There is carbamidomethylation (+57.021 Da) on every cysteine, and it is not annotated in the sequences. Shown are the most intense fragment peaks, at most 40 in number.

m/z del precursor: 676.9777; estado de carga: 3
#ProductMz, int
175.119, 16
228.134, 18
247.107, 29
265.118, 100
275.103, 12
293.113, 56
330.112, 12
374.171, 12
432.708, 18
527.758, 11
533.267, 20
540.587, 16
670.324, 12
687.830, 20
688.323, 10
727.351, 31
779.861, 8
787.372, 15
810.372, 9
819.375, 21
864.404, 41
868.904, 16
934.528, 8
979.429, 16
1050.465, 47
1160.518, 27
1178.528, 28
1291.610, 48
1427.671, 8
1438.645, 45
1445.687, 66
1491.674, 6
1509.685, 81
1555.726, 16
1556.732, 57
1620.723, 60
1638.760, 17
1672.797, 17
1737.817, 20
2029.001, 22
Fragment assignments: 175.12 is y1, 228.13 is VQ internal, 265.12 is a2, 275.10 is b2-H2O, 293.11 is b2, 374.17 is b3-H2O, 432.71 is y8^2, 533.27 is y5, 670.32 is y6, 727.35 is y7, 787.37 is y15-CH4SO^2, 810.37 is y15-H2O^2, 819.38 is y15^2, 864.40 is y8, 868.90 is y16^2, 979.43 is y9, 1050.47 is y10, 1160.52 is y11-H2O, 1178.53 is y11, 1291.61 is y12, 1438.65 is y13, 1445.69 is y14-CH4SO, 1491.67 is y14-H2O, 1509.69 is y14, 1620.72 is y15-NH3
Candidates, best first:
1) EYVQAM[Oxidation]LQADHGHSAAER - secure
Modified residues: oxidation on M6; Error: -0.3 ppm; Bonds covered: 13 of 17; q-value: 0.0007; Neutral mass: 2027.911 Da; Order taken from the database: E1-Y2, S14-E17

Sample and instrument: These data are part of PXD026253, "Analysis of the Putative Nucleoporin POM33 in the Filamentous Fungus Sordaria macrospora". The sample originates from Sordaria macrospora. Sample conditions: material: mycelium; medium: biomalt maize medium (BMM), liquid; time: 3 days growth; extract: anti-TagRFP-T pulldown, in-gel tryptic digest. enzyme=trypsin. The instrument was Q Exactive HF. Multiply charged fragments may be listed at their singly charged m/z, since the data were charge-deconvoluted.